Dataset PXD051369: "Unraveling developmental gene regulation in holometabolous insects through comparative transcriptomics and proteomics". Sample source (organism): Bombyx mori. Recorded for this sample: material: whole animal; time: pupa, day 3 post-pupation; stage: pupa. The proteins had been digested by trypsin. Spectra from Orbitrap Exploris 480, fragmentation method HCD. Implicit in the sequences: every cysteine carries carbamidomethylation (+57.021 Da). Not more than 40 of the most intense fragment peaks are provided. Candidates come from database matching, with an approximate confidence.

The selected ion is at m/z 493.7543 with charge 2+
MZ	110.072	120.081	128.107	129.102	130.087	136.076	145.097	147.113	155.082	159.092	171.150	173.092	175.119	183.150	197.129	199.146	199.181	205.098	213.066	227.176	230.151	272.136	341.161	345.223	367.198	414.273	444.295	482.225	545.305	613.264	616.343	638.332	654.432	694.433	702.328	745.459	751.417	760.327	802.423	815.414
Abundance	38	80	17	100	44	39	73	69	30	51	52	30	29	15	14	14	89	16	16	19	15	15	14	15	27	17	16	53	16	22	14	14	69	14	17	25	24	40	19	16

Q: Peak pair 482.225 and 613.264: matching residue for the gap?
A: A difference of 131.039 is observed; it matches methionine (M), residue mass 131.040.

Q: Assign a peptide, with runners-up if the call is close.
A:
* IIFMN[+0.9840]GYK: very strong

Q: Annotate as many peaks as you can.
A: 120.08 (imm(F)), 129.10 (y1-H2O), 130.09 (y1-NH3), 136.08 (imm(Y)), 147.11 (y1), 199.18 (a2), 227.18 (b2), 367.20 (y3), 482.23 (y4), 613.26 (y5), 760.33 (y6)